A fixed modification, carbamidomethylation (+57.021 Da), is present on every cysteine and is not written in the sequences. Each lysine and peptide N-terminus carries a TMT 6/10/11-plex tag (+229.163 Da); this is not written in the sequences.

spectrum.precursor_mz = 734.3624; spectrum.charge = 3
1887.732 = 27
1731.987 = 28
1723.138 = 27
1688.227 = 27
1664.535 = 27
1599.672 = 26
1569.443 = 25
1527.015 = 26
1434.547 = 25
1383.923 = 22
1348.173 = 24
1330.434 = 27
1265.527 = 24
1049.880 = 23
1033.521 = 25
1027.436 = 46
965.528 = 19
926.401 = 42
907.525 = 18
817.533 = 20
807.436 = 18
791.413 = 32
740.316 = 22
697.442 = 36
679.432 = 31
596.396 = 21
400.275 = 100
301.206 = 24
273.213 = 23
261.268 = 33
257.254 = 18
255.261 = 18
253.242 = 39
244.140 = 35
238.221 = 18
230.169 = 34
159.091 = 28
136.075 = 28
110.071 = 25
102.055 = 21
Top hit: AVPVTEANYTWEDFSSR 90%
Modifications: only the fixed ones
Monoisotopic mass: 2200.0640 Da
Stretches of unproven order: P3-V4, E6-Y9, E12-R17
Peaks accounted for: 102.055 (imm E), 136.075 (imm Y), 159.091 (imm W), 230.169 (tag ion), 244.140 (y2-18), 273.213 (a1), 301.206 (b1), 400.275 (b2), 596.396 (b4), 679.432 (b5-18), 697.442 (b5), 740.316 (y6), 926.401 (y7), 1027.436 (y8)

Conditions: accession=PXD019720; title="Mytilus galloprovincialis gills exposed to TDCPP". The sample was obtained from Mytilus galloprovincialis. Sample details: run type: fraction series; material: gills; mixed conditions: control, solvent control (acetone) and TDCPP 10 µg/L at 7 and 28 days; extract: high pH reversed-phase peptide fraction; fraction: fraction 4. Protein cleavage by trypsin. Spectrometer: LTQ Orbitrap Elite.